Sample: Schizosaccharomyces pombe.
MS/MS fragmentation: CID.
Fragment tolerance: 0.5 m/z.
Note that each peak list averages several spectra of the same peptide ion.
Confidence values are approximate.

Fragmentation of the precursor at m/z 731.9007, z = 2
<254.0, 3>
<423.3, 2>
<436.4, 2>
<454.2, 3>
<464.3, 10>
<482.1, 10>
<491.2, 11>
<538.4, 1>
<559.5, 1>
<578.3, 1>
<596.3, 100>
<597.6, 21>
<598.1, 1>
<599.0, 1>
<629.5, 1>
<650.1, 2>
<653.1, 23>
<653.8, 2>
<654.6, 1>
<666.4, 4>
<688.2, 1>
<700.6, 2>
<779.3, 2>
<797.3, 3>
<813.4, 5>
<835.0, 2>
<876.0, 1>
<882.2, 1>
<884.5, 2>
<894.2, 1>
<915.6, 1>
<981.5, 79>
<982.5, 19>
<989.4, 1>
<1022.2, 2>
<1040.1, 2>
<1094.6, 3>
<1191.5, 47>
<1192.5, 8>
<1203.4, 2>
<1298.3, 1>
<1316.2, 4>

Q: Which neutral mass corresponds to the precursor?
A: 1461.787 Da, calculated as (m/z − 1.00728) × 2.

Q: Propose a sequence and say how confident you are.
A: GTLPLPAFQDYLK (confidence 99%)

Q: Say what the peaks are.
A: 254.0 b(3)-H2O, 423.3 y(3), 454.2 a(5), 464.3 b(5)-H2O, 482.1 b(5), 491.2 y(8)²⁺, 596.3 y(10)²⁺, 650.1 b(7), 653.1 y(11)²⁺, 666.4 y(5), 797.3 b(8), 813.4 y(6), 884.5 y(7), 981.5 y(8), 982.5 y(8) M+1, 1094.6 y(9), 1191.5 y(10), 1192.5 y(10) M+1

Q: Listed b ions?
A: b5, b7 and b8.

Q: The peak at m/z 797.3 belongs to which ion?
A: The signal at m/z 797.3 is annotated b(8): the first 8 residues (GTLPLPAF), charge 1+.

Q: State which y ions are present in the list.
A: y3, y5, y6, y7, y8, y9, y10 and y11.

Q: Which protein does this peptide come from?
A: Putative hydroxymethylpyrimidine/phosphomethylpyrimidine kinase 2 (SPBP8B7.18c, O94266), residues 352 to 364.